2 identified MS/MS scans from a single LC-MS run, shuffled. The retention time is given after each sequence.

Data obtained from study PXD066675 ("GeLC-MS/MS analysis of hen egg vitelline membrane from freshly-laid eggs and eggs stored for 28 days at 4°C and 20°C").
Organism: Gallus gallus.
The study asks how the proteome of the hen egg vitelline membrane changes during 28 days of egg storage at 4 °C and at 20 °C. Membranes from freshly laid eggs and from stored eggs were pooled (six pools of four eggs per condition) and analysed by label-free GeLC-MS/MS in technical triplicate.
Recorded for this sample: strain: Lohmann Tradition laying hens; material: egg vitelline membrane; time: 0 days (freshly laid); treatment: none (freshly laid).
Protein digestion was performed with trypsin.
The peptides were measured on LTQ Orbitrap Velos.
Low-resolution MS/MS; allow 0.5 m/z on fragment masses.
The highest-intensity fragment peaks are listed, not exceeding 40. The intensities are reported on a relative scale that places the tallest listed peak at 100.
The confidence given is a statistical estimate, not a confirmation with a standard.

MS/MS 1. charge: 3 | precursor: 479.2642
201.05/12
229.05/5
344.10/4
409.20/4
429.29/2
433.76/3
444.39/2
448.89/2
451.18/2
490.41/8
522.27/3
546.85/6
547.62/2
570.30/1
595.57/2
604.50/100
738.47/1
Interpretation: DIDILKSEISFR (99%)
Peak identities: 201.05 -> a2, 229.05 -> b2, 344.10 -> b3, 409.20 -> y3, 433.76 -> y7^2+, 448.89 -> b8-18^2+, 490.41 -> y8^2+, 522.27 -> y4, 546.85 -> y9^2+, 570.30 -> b5, 604.50 -> y10^2+
Recorded at 96.0 min

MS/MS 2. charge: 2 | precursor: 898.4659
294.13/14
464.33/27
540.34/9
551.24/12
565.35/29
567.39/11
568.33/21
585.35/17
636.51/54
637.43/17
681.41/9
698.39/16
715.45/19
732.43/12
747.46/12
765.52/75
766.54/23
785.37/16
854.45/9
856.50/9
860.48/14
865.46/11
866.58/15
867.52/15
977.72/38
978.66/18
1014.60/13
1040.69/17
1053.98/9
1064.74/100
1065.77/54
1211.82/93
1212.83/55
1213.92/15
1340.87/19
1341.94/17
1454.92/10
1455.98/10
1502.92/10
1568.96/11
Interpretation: LNNNEFSVLEATGIFK (99%)
Peak identities: 464.33 -> y4, 565.35 -> y5, 567.39 -> b5-18, 568.33 -> b5-17, 585.35 -> b5, 636.51 -> y6, 637.43 -> y6 iso1, 715.45 -> b6-17, 732.43 -> b6, 747.46 -> y7-18, 765.52 -> y7, 766.54 -> y7 iso1, 977.72 -> y9, 978.66 -> y9 iso1, 1014.60 -> b9-17, 1064.74 -> y10, 1065.77 -> y10 iso1, 1211.82 -> y11, 1212.83 -> y11 iso1, 1340.87 -> y12, 1341.94 -> y12 iso1, 1454.92 -> y13, 1455.98 -> y13 iso1, 1502.92 -> b14, 1568.96 -> y14
Recorded at 110.3 min